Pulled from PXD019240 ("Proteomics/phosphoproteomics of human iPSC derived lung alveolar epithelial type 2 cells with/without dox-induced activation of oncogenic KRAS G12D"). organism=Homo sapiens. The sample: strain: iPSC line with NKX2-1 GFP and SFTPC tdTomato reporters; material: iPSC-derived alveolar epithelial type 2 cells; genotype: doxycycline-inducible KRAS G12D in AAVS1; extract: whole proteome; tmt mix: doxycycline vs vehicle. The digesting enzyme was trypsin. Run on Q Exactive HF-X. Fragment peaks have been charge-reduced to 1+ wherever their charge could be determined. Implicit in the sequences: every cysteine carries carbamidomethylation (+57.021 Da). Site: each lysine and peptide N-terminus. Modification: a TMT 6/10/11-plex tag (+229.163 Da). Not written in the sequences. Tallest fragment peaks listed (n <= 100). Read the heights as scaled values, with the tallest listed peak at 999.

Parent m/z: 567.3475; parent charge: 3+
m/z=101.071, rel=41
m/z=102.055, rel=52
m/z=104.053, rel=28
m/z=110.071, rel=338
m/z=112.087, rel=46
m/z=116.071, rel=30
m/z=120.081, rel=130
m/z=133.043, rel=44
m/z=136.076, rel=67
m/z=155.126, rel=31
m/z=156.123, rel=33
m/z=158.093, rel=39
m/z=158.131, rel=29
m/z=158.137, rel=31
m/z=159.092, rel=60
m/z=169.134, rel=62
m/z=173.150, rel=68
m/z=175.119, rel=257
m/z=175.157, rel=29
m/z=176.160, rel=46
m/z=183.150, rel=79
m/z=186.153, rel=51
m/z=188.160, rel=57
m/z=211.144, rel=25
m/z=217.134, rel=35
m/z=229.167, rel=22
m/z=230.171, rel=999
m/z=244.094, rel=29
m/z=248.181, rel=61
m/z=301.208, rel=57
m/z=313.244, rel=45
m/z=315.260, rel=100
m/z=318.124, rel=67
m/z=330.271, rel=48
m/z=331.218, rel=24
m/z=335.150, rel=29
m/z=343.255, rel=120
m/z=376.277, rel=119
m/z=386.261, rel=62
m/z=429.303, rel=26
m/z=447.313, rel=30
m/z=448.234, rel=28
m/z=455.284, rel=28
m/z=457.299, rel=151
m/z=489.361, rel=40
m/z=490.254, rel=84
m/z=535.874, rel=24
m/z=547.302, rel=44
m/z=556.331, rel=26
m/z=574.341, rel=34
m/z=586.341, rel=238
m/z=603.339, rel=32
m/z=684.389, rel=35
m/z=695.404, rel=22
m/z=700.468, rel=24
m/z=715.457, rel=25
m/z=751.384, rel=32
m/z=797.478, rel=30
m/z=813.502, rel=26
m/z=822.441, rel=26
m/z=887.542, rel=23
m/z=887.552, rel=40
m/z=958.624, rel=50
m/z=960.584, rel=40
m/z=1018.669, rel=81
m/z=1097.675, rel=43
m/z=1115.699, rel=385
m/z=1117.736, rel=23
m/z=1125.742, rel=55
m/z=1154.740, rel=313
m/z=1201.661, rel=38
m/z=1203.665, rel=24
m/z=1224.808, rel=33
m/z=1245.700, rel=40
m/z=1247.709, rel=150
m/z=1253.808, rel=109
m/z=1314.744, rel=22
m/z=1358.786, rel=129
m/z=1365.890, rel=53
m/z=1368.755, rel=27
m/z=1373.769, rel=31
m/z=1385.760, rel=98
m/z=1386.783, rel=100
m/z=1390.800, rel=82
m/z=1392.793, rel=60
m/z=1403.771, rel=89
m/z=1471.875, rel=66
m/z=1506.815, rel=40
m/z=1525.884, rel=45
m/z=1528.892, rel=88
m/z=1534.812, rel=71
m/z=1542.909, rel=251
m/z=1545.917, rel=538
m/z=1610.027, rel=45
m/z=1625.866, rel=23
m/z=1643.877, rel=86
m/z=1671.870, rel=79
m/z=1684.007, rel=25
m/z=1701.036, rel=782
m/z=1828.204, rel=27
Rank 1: LNEPIKVLCR 0.90
Calculated monoisotopic mass: 1699.0220 Da | Bonds covered: 7 of 9 | Source protein: Structural maintenance of chromosomes protein 4 (SMC4, Q9NTJ3) | Position in protein: 263-272 | Taxon: Homo sapiens | Residues whose order the peaks leave open: P4-K6
Assignments:
102.055 → immonium E
112.087 → immonium R-NH3
133.043 → immonium C(cam)
158.093 → y1-NH3
175.119 → y1
230.171 → whole tag
315.260 → a1
318.124 → y2-NH3
335.150 → y2
343.255 → b1
429.303 → a2
448.234 → y3
457.299 → b2
547.302 → y4
586.341 → b3
887.542 → y5-NH3
1097.675 → y7-NH3
1365.890 → b8